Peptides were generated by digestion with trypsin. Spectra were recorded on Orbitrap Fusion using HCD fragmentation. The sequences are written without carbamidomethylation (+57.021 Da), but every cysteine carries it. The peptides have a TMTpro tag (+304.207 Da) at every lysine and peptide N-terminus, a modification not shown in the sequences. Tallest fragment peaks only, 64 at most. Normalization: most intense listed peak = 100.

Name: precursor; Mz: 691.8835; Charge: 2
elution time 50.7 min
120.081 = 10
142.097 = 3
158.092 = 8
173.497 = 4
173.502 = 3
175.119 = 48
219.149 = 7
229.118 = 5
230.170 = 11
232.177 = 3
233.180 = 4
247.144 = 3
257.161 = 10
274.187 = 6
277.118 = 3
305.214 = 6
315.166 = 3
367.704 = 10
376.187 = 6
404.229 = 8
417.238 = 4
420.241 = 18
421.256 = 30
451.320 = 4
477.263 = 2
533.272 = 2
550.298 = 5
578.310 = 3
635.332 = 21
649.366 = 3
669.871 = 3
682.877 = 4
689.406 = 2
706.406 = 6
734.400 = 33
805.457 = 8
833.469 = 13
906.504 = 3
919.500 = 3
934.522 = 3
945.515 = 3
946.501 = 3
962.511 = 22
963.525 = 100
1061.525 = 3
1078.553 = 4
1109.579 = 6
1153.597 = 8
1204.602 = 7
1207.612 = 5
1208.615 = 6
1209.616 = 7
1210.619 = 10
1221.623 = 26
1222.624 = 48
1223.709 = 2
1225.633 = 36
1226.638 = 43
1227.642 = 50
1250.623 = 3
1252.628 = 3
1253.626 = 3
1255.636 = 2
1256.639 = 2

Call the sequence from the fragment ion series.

Precursor record: m/z 691.8835 | charge 2+ | neutral mass 1381.752 Da.

y-ion series, C-terminus onward, starting at 19.018 (water plus a proton):
y1 175.119: +156.101 = R
y2 274.187: +99.068 = V
y3 421.256: +147.069 = F
y4 550.298: +129.042 = E
y5 649.366: +99.068 = V
y ion 805.457: +156.091 = perhaps R, or G + V (order unknown)
y ion 906.504: +101.047 = T
y ion 963.525: +57.021 = G
Last y ion to MH+: 419.23 = D with the terminal +304.21

b series read N-terminus first; origin at a proton (1.007):
b1 420.241: +419.234 = D with the terminal +304.21
b2 477.263: +57.022 = G
b3 578.310: +101.047 = T
b4 635.332: +57.022 = G
b5 734.400: +99.068 = V
b6 833.469: +99.069 = V
b7 962.511: +129.042 = E
b8 1109.579: +147.068 = F
Remaining mass between the last b ion and MH+ - H2O: 255.17 = perhaps R + V (order unknown)

Result: DGTGVVEFVR, 1381.753 Da (calculated).

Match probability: 99%
Annotated peaks:
963.525 y(9)
175.119 y(1)
734.400 b(5)
421.256 y(3)
962.511 b(7)
635.332 b(4)
420.241 b(1)
833.469 b(6)
257.161 y(2)-NH3
120.081 immonium F
404.229 y(3)-NH3
805.457 y(7)
158.092 y(1)-NH3
219.149 internal FV-CO
274.187 y(2)
706.406 a(5)
305.214 whole tag
1109.579 b(8)
376.187 internal VEF
229.118 internal VE
550.298 y(4)
682.877 precursor-H2O^2
247.144 internal FV
649.366 y(5)
945.515 y(9)-H2O
906.504 y(8)
315.166 internal GTGV
277.118 internal EF
578.310 b(3)
934.522 a(7)
946.501 y(9)-NH3
477.263 b(2)
533.272 y(4)-NH3